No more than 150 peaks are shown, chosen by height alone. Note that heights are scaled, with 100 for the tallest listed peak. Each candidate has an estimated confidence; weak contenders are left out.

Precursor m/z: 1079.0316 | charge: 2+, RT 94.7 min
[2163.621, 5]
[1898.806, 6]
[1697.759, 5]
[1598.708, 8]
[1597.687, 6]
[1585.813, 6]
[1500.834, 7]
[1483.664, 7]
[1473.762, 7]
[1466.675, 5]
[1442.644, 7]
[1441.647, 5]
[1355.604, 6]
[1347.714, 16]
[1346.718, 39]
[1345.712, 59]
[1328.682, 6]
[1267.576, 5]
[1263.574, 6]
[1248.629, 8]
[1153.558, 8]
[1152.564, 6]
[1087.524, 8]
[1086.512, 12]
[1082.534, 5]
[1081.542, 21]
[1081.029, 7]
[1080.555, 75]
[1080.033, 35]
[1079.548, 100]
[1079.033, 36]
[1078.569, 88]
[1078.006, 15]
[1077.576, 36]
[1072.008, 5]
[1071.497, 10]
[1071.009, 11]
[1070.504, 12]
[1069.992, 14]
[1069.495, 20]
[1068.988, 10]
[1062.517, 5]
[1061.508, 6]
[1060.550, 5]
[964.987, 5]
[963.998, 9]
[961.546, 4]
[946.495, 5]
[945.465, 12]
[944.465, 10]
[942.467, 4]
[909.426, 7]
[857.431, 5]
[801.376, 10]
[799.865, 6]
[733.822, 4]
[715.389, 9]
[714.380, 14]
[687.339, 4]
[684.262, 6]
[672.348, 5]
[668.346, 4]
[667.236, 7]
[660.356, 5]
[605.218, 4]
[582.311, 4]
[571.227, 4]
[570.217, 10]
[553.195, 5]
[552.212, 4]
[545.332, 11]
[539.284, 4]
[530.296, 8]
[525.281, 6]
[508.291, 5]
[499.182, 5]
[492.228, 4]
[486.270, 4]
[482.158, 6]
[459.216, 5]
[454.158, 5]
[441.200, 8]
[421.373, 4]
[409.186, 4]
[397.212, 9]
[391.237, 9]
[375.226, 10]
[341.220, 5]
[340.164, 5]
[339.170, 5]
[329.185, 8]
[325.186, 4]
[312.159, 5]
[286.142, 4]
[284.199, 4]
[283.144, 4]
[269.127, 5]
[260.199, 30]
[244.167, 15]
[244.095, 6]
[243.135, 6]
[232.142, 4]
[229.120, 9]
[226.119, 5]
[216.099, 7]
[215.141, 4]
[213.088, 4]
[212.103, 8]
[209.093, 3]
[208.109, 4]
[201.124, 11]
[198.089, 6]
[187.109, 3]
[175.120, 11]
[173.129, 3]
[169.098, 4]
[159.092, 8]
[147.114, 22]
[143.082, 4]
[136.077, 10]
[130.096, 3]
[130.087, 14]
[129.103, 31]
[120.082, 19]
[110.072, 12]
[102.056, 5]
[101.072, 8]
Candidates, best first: {"DDGPNANKPPASVSFDGLDIK": "99%"}
Elemental formula: C93H145N25O34 | Calculated monoisotopic mass: 2156.0386 Da | Mass error: +4.7 ppm | Share of listed intensity explained: 28% | Cleavages seen: 10 of 20 | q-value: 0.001 | Source protein: Uncharacterized protein (SNF12, A0A1D8PHT4) | Observed mass: 2156.049 Da
Annotated peaks: 120.082: Imm-F, 129.103: y1-18, 130.087: y1-17, 147.114: y1, 260.199: y2, 269.127: int. GPN, 283.144: int. PNA, 286.142: int. DGL, 340.164: int. GPNA, 375.226: y3, 482.158: b5-17, 499.182: b5, 525.281: int. PNANK, 539.284: int. PPASVS, 545.332: y5, 552.212: b6-18, 553.195: b6-17, 570.217: b6, 660.356: y6, 667.236: b7-17, 684.262: b7, 963.998: y19^2, 1079.033: prec^2, 1328.682: y13-17, 1345.712: y13, 1346.718: y13+i, 1347.714: y13+2i

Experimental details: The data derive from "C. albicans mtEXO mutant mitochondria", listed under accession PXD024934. This sample is of Candida albicans origin. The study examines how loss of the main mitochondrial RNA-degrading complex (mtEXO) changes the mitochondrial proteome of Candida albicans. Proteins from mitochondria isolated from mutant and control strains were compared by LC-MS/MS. Digest: trypsin. Mass spectrometer LTQ Orbitrap Elite, fragmentation HCD.